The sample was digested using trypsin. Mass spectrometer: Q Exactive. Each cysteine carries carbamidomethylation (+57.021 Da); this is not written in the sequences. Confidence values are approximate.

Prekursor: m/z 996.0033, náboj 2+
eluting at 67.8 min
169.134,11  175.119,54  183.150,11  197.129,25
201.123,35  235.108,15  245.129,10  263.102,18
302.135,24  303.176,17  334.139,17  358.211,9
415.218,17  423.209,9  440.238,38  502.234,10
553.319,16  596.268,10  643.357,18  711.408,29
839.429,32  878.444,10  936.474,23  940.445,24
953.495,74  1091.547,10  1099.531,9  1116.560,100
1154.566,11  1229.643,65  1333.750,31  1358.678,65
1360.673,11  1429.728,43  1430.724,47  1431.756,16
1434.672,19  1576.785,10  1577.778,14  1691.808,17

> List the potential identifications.
LSVDFAELYNQSALHQR (99%)

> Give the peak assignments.
1116.560 → y9
953.495 → y8
1229.643 → y10
1358.678 → y11
175.119 → y1
1430.724 → y12 iso1
1429.728 → y12
440.238 → y3
201.123 → b2
302.135 → internal SVD
936.474 → y8-NH3
263.102 → internal DF
303.176 → y2
415.218 → b4
1691.808 → y14
334.139 → internal DFA
553.319 → y4
235.108 → internal DF-CO
1577.778 → y13 iso1
1576.785 → y13
1099.531 → y9-NH3
423.209 → y3-NH3

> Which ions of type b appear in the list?
b2 and b4.

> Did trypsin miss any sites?
No missed sites.